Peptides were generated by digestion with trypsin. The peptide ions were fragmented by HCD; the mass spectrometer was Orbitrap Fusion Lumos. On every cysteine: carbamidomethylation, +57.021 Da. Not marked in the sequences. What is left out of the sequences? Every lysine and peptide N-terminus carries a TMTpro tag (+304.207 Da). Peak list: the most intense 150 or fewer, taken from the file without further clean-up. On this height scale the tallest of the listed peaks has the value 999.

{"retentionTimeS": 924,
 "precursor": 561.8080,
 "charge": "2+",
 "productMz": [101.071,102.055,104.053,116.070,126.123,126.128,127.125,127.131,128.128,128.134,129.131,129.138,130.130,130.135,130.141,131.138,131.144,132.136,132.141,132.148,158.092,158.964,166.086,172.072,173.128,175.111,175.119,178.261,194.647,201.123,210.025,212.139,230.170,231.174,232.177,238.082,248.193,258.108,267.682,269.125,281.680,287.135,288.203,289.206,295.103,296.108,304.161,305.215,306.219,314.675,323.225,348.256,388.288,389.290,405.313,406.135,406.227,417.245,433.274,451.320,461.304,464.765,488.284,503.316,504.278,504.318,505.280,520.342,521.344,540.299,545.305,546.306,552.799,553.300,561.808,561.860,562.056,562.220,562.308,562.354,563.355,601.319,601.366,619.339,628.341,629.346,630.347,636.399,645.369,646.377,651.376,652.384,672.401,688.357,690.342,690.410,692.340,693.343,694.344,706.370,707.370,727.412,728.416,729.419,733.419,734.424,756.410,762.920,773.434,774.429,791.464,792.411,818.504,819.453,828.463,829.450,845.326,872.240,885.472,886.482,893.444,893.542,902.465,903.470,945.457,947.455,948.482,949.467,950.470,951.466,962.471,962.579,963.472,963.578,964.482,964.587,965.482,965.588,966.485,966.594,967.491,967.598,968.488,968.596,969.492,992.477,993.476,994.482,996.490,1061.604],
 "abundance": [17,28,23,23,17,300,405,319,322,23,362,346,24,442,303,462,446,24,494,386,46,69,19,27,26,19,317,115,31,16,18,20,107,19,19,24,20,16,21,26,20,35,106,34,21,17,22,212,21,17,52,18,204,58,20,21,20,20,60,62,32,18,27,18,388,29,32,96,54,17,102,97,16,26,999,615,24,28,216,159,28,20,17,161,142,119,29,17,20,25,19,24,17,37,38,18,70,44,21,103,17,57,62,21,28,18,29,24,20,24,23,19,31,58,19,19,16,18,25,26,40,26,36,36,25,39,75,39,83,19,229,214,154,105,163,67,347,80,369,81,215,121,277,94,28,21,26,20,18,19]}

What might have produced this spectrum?
QADSLER
Certainty: 99%
Could also be: nothing close

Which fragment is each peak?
{"101.071": "imm(Q)", "102.055": "imm(E)", "126.123": "reporter", "126.128": "reporter", "127.125": "reporter", "127.131": "reporter", "128.128": "reporter", "128.134": "reporter", "129.131": "reporter", "129.138": "reporter", "130.130": "reporter", "130.135": "reporter", "130.141": "reporter", "131.138": "reporter", "131.144": "reporter", "132.136": "reporter", "132.141": "reporter", "132.148": "reporter", "158.092": "y1-NH3", "175.119": "y1", "287.135": "y2-NH3", "304.161": "y2", "305.215": "cleaved tag", "306.219": "cleaved tag isotope", "417.245": "y3", "433.274": "b1", "504.278": "y4", "505.280": "y4 isotope", "552.799": "precursor-H2O²⁺", "553.300": "precursor-NH3²⁺", "561.808": "precursor²⁺", "619.339": "b3", "688.357": "b4-H2O", "690.342": "y6", "706.370": "b4", "707.370": "b4 isotope", "791.464": "a5", "819.453": "b5"}

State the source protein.
Rab GTPase-binding effector protein 1 (Rabep1, O35551), residues 837 to 843.

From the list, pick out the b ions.
b1, b3, b4 and b5.